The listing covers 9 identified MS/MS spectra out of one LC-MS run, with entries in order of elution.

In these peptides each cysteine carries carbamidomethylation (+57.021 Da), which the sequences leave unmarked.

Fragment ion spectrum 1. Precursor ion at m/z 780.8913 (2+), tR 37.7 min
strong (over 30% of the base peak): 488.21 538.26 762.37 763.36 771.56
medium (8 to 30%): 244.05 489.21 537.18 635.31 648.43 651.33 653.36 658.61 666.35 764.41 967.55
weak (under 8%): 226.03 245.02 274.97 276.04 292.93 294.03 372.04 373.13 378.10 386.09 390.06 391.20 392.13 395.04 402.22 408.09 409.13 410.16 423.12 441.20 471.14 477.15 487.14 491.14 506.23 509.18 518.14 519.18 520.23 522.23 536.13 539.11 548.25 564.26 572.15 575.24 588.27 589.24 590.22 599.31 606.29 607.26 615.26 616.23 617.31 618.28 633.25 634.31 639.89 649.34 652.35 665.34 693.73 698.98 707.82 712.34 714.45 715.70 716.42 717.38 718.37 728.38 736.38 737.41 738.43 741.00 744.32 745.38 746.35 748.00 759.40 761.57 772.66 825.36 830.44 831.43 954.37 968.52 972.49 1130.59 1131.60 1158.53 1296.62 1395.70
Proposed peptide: EDGKYHLEGEGVVK picked at isotope +1
Estimated probability: 99%
Peaks accounted for: 575.24: b5-H2O, 588.27: y6, 589.24: y6 isotope, 658.61: y12^2, 712.34: b6-H2O, 771.56: prec-H2O^2, 825.36: b7-H2O, 830.44: y8, 831.43: y8 isotope, 954.37: b8-H2O, 967.55: y9, 968.52: y9 isotope, 972.49: b8, 1158.53: b10, 1296.62: b12-H2O, 1395.70: b13-H2O

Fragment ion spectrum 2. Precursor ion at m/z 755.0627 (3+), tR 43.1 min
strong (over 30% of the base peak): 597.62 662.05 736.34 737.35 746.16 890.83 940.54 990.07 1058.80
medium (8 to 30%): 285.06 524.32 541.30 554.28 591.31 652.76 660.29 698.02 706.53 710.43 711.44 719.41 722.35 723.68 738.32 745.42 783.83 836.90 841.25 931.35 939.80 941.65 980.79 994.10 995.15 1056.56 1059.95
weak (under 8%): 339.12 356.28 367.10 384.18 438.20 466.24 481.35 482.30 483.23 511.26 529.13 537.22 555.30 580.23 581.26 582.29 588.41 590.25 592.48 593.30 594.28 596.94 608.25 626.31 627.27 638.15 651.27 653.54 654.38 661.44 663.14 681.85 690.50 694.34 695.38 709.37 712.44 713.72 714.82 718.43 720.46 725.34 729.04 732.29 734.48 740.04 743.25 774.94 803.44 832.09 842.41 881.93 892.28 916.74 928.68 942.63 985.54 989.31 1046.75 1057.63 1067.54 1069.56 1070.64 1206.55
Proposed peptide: GNIVVVDKDEHPRPDTTLEK picked at isotope +1
Estimated probability: 99%
Peaks accounted for: 285.06: b3, 384.18: b4, 483.23: b5, 554.28: a6, 582.29: b6, 591.31: y5, 592.48: y5 isotope, 597.62: y10^2, 652.76: b12^2 or y11-H2O^2, 660.29: y17^3, 662.05: y11^2, 698.02: y18^3, 706.53: y6, 710.43: y12-H2O^2, 719.41: y12^2, 783.83: y13^2, 803.44: y7, 836.90: b15^2, 841.25: y14^2, 890.83: y15^2, 939.80: y16^2, 940.54: b9, 941.65: b9 isotope, 994.10: b18^2, 1056.56: y9, 1057.63: y9 isotope, 1058.80: b19^2, 1069.56: b10, 1070.64: b10 isotope, 1206.55: b11

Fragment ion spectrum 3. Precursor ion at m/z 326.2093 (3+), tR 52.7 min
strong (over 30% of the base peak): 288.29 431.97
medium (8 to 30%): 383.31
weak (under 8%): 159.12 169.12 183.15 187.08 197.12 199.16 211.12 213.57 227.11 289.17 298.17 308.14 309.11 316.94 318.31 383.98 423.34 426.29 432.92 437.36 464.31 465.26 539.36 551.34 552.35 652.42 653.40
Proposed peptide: LPIIIHNR picked at isotope +1
Estimated probability: 99%
Peaks accounted for: 183.15: a2, 211.12: b2, 288.29: y7^3, 383.31: y6^2, 426.29: y3, 431.97: y7^2, 437.36: b4, 539.36: y4, 652.42: y5, 653.40: y5 isotope

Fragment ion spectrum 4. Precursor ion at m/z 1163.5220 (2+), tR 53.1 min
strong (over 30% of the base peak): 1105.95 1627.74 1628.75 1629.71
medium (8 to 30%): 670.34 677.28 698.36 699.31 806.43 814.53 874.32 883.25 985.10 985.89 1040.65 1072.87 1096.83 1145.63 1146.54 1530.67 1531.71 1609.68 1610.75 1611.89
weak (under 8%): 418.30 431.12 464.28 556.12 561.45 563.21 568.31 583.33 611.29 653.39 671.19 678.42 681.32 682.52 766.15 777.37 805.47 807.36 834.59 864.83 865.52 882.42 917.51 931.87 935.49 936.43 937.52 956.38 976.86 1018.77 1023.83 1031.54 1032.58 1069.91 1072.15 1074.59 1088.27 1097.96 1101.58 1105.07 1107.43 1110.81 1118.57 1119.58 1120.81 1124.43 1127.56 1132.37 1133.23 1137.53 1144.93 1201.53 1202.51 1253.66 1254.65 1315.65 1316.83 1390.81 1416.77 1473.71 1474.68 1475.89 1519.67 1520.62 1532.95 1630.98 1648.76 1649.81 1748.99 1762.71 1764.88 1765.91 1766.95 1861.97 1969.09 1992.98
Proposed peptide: DLQGFHPGGTNEHEENVMSAR picked at isotope +1
Estimated probability: 99%
Peaks accounted for: 464.28: y4, 670.34: a6, 677.28: y6, 678.42: y6 isotope, 681.32: b6-NH3, 698.36: b6, 699.31: b6 isotope, 777.37: b7-H2O, 806.43: y7, 807.36: y7 isotope, 814.53: y15^2, 883.25: y16^2, 917.51: y8-H2O, 935.49: y8, 936.43: y8 isotope, 985.10: y18^2, 1105.95: y20^2, 1107.43: b11-NH3, 1124.43: b11, 1201.53: y10, 1202.51: y10 isotope, 1253.66: b12, 1254.65: b12 isotope, 1315.65: y11, 1316.83: y11 isotope, 1416.77: y12, 1473.71: y13, 1474.68: y13 isotope, 1519.67: b14, 1520.62: b14 isotope, 1530.67: y14, 1531.71: y14 isotope, 1609.68: y15-H2O, 1610.75: y15-NH3, 1611.89: y15-NH3 isotope, 1627.74: y15, 1628.75: y15 isotope, 1648.76: b15, 1649.81: b15 isotope, 1762.71: b16, 1764.88: y16, 1765.91: y16 isotope, 1861.97: b17, 1992.98: b18

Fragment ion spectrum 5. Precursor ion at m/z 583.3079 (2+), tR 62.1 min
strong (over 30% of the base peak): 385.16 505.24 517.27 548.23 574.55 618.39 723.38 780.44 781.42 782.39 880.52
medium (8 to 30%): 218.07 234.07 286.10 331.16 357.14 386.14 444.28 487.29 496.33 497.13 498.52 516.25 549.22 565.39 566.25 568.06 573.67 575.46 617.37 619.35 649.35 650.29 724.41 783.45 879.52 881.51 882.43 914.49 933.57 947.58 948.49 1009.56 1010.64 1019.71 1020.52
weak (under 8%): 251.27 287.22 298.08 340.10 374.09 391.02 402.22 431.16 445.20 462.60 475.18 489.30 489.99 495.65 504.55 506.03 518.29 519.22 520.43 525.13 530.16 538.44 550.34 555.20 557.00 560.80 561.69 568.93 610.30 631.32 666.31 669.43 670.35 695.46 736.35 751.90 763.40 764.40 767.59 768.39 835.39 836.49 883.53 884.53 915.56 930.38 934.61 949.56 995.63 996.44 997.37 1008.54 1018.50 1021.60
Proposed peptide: GVEVYTN(+0.98)ALAK
Estimated probability: 99%
Peaks accounted for: 218.07: y2, 286.10: b3, 331.16: y3, 357.14: a4, 385.16: b4, 386.14: b4 isotope, 402.22: y4, 505.24: y9^2, 517.27: y5, 518.29: y5 isotope, 548.23: b5, 549.22: b5 isotope, 574.55: prec-H2O^2, 618.39: y6, 619.35: y6 isotope, 631.32: b6-H2O, 649.35: b6, 650.29: b6 isotope, 736.35: a7, 763.40: y7-H2O, 781.42: y7, 782.39: y7 isotope, 835.39: b8, 836.49: b8 isotope, 880.52: y8, 881.51: y8 isotope, 930.38: b9-H2O, 948.49: b9, 949.56: b9 isotope, 1009.56: y9, 1010.64: y9 isotope

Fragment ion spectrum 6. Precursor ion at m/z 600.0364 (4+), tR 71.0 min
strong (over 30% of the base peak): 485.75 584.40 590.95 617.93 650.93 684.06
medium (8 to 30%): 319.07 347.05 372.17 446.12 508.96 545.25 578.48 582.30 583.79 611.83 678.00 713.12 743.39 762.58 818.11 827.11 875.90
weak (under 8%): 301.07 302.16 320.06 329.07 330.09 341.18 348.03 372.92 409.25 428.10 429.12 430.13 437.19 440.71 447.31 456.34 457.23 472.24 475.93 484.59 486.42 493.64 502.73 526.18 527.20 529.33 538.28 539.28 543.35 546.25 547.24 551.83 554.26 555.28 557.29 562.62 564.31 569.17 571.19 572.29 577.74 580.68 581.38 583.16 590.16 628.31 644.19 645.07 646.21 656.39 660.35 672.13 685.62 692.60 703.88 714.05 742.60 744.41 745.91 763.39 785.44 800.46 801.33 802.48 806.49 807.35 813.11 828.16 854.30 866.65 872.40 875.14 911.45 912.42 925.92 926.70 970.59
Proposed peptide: CWVVTPEVGEDKDHPTLCPR picked at isotope +2
Estimated probability: 99%
Peaks accounted for: 319.07: a2, 347.05: b2, 372.17: y6^2 or b6^2, 446.12: b3, 447.31: b3 isotope, 508.96: y13^3, 545.25: y4 or b4, 584.40: y15^3 or b15^3, 617.93: y16^3 or b16^3, 650.93: y17^3, 684.06: y11^2 or y18^3, 713.12: y12^2, 743.39: y6 or b6, 762.58: y13^2, 818.11: y14-H2O^2 or b14-H2O^2, 827.11: y14^2 or b14^2, 872.40: b7

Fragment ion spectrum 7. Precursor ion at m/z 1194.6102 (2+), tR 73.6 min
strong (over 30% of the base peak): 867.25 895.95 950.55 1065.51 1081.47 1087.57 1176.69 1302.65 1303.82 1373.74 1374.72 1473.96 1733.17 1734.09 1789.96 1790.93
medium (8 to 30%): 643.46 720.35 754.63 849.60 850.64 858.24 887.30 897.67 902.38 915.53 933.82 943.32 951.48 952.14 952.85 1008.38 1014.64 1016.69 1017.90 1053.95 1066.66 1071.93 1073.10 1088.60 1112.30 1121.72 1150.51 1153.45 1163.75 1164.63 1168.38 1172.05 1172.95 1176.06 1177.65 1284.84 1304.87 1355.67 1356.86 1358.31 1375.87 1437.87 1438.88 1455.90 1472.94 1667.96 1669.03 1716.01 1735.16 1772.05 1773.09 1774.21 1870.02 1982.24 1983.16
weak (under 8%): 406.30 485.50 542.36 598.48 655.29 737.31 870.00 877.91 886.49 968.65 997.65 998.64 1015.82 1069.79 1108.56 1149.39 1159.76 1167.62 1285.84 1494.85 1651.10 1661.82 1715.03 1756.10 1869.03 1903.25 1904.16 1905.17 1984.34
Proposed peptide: IIEELGPYVANTHTESNIASTK picked at isotope +1
Estimated probability: 99%
Peaks accounted for: 406.30: y4, 485.50: b4, 598.48: b5, 655.29: b6, 720.35: y7, 849.60: y8, 850.64: y8 isotope, 867.25: y16^2, 886.49: y17-H2O^2, 897.67: b8-H2O, 915.53: b8, 950.55: y9, 951.48: y9 isotope, 952.14: y18^2, 997.65: b9-NH3, 1014.64: b9, 1015.82: b9 isotope, 1016.69: y19^2, 1081.47: y20^2, 1087.57: y10, 1302.65: y12, 1303.82: y12 isotope, 1355.67: y13-H2O, 1373.74: y13, 1374.72: y13 isotope, 1437.87: b13, 1438.88: b13 isotope, 1472.94: y14, 1667.96: b15, 1669.03: b15 isotope, 1715.03: y16-H2O, 1789.96: y17, 1790.93: y17 isotope, 1869.03: b17, 1870.02: b17 isotope

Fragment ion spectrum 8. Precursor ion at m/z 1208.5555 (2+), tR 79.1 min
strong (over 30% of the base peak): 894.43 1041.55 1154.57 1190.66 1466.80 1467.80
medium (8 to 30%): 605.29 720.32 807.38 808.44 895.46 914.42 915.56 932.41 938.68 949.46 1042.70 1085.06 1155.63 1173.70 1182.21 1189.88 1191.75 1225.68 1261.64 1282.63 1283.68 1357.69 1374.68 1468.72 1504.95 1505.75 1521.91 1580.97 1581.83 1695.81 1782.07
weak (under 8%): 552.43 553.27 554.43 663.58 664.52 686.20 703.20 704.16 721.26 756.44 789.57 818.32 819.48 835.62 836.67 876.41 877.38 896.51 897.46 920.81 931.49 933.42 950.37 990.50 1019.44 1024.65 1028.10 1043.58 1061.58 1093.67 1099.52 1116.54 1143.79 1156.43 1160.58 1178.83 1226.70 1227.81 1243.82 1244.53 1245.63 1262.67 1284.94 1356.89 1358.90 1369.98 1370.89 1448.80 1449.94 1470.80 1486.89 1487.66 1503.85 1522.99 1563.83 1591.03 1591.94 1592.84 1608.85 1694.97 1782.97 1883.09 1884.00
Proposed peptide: FVDGNTSNNPSGALFSSGCTNLR picked at isotope +1
Estimated probability: 99%
Peaks accounted for: 663.58: y5, 720.32: y6, 807.38: y7 or a8, 818.32: b8-NH3, 835.62: b8, 836.67: b8 isotope, 876.41: y8-H2O, 877.38: y8-NH3, 894.43: y8, 895.46: y8 isotope, 931.49: b9-H2O, 932.41: b9-NH3, 933.42: b9-NH3 isotope, 949.46: b9, 950.37: b9 isotope, 1041.55: y9, 1042.70: y9 isotope, 1085.06: y21^2, 1116.54: b11-NH3, 1154.57: y10, 1155.63: y10 isotope, 1173.70: b12-NH3, 1190.66: b12, 1191.75: b12 isotope, 1225.68: y11, 1226.70: y11 isotope, 1244.53: b13-NH3, 1245.63: b13-NH3 isotope, 1261.64: b13, 1262.67: b13 isotope, 1282.63: y12, 1283.68: y12 isotope, 1357.69: b14-NH3, 1374.68: b14, 1448.80: y14-H2O, 1466.80: y14, 1467.80: y14 isotope, 1503.85: b15-H2O, 1521.91: b15, 1522.99: b15 isotope, 1563.83: y15-NH3, 1580.97: y15, 1581.83: y15 isotope, 1608.85: b16, 1694.97: y16, 1695.81: b17, 1782.07: y17, 1782.97: y17 isotope

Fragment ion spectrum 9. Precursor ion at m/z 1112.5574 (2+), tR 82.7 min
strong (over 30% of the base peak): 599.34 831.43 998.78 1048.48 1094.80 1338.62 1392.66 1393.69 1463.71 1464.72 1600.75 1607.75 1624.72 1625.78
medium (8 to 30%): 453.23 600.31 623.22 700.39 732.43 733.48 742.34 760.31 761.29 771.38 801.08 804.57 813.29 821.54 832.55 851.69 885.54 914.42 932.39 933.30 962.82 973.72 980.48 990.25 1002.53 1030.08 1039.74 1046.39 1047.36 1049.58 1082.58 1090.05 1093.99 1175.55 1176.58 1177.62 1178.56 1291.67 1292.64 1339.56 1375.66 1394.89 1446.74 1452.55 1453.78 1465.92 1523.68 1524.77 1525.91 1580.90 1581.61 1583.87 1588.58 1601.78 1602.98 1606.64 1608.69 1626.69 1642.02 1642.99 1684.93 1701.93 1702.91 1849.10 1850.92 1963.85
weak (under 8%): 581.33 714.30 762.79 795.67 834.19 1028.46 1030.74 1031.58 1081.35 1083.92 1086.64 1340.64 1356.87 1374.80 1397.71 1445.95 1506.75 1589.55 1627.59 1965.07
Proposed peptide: GAVFFTHATNEYNATPEILK picked at isotope +1
Estimated probability: 99%
Peaks accounted for: 581.33: y5-H2O, 599.34: y5, 600.31: y5 isotope, 623.22: b6, 700.39: y6, 732.43: y13^2 or a7, 742.34: b7-H2O, 760.31: b7, 761.29: b7 isotope, 771.38: y7, 801.08: y14^2, 813.29: b8-H2O, 831.43: b8, 832.55: b8 isotope, 851.69: y15^2, 885.54: y8, 914.42: b9-H2O, 932.39: b9, 933.30: b9 isotope, 998.78: y17^2, 1028.46: b10-H2O, 1031.58: y9-NH3, 1046.39: b10, 1047.36: b10 isotope, 1048.48: y9, 1049.58: y9 isotope, 1175.55: b11, 1177.62: y10, 1178.56: y10 isotope, 1291.67: y11, 1292.64: y11 isotope, 1338.62: b12, 1339.56: b12 isotope, 1374.80: y12-H2O, 1375.66: y12-NH3, 1392.66: y12, 1393.69: y12 isotope, 1452.55: b13, 1463.71: y13, 1464.72: y13 isotope, 1506.75: b14-NH3, 1523.68: b14, 1524.77: b14 isotope, 1600.75: y14, 1601.78: y14 isotope, 1606.64: b15-H2O, 1624.72: b15, 1625.78: b15 isotope, 1701.93: y15, 1702.91: y15 isotope, 1850.92: b17, 1963.85: b18

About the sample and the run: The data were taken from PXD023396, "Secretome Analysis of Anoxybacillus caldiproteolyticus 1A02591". Source organism: Thermaerobacillus caldiproteolyticus. Experimental condition: strain: 1A02591; material: culture supernatant (secretome); medium: casein medium (0.3% casein, 0.2% yeast extract, artificial seawater, pH 7.5); time: 12 h growth at 55°C; extract: TCA/acetone precipitated proteins, trypsin digest; genome: JAEILW000000000. Protease used: trypsin. Acquisition details: instrument LTQ Orbitrap Elite, fragmentation CID. Expect fragment mass errors of up to 0.5 m/z.